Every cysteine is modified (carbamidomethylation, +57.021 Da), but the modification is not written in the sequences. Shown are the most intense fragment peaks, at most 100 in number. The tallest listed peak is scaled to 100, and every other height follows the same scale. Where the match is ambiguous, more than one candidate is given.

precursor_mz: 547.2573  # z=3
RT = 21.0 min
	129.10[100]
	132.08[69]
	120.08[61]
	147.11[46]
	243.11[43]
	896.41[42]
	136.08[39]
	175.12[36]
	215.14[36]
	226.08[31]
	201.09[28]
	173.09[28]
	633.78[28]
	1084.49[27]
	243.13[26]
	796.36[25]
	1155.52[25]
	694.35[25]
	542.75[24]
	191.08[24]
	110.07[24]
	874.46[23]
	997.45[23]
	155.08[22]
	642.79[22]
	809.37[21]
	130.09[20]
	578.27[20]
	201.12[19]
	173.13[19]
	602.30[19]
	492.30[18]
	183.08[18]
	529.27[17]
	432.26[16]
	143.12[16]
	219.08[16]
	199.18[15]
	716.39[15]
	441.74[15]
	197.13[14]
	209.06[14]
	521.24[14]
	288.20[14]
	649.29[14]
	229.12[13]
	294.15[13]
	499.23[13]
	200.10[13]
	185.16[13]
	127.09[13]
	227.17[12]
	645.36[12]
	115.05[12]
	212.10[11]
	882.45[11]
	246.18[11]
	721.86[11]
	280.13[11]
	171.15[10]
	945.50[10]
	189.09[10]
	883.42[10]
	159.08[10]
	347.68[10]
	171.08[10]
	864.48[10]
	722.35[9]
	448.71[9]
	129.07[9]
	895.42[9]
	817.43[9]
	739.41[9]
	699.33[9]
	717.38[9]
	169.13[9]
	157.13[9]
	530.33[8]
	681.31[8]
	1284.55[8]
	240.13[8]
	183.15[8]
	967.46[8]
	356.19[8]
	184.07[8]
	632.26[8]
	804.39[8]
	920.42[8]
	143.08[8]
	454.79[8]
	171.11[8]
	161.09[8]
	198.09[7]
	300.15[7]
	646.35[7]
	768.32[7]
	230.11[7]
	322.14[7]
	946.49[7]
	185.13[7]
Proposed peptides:
1. NQIEASTSDFDREK	high, 99%
PTMs: none; Formula: C67H106N20O28; Theoretical neutral mass: 1638.7485 Da; Precursor mass error: +0.9 ppm; Intensity explained: 38%; Backbone bonds with an ion: 10 of 13; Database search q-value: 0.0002; Neutral mass: 1638.750 Da; Order taken from the database: N1-Q2, F10-D11, R12-E13
Annotation:
120.08	immonium F
129.10	y1-H2O
130.09	y1-NH3
147.11	y1
226.08	b2-NH3
243.11	b2
347.68	y5++
356.19	b3
432.26	y3
448.71	y7++
499.23	y8++
529.27	y4-H2O
542.75	y9++
578.27	y10++
633.78	y11-H2O++
642.79	y11++
694.35	y5
699.33	y12++
809.37	y6
896.41	y7
997.45	y8
1084.49	y9
1155.52	y10
1284.55	y11

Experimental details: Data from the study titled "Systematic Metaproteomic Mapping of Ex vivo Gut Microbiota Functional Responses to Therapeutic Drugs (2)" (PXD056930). The sample: organism: human gut metagenome; material: feces (ex vivo cultured gut microbiota). Digestion: trypsin. The measurements used Orbitrap Exploris 480 as the mass spectrometer and HCD for fragmentation.